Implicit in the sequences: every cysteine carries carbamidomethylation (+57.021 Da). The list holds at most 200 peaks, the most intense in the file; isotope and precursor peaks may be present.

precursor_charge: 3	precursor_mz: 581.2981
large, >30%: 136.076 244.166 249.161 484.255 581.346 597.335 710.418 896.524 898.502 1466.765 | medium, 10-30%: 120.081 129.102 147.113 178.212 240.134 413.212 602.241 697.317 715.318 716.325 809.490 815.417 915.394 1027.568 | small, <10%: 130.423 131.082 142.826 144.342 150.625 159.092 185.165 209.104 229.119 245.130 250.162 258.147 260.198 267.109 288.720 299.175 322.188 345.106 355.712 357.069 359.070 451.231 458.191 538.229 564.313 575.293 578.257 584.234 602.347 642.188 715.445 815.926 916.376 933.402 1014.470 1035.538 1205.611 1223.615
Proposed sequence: EKNDDIMSVLLAHEK - near certain, 99%
Modified residues: none | Chemical formula: C74H124N20O26S | Calculated monoisotopic mass: 1740.8716 Da | Bond coverage: 10 of 14
Fragment matches: 147.113 y1, 413.212 y3, 484.255 y4, 597.335 y5, 299.175 y5^2, 710.418 y6, 355.712 y6^2, 809.490 y7, 896.524 y8, 1027.568 y9, 258.147 b2, 602.241 b5, 715.318 b6, 933.402 b8, 129.102 y1-18, 240.134 b2-18, 584.234 b5-18, 697.317 b6-18, 915.394 b8-18, 916.376 b8-17, 458.191 b8-18^2, 1014.470 b9-18, 575.293 precursor-18^3, 209.104 int(AH), 229.119 int(DI), 245.130 int(IM), 267.109 int(HE), 322.188 int(LAH), 345.106 int(NDD), 451.231 int(LAHE)

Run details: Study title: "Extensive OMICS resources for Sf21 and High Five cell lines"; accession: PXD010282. Species in the dataset: Spodoptera frugiperda and Trichoplusia ni. Peptides were produced with trypsin as the protease. Note that fragments of known charge are reported as if singly charged.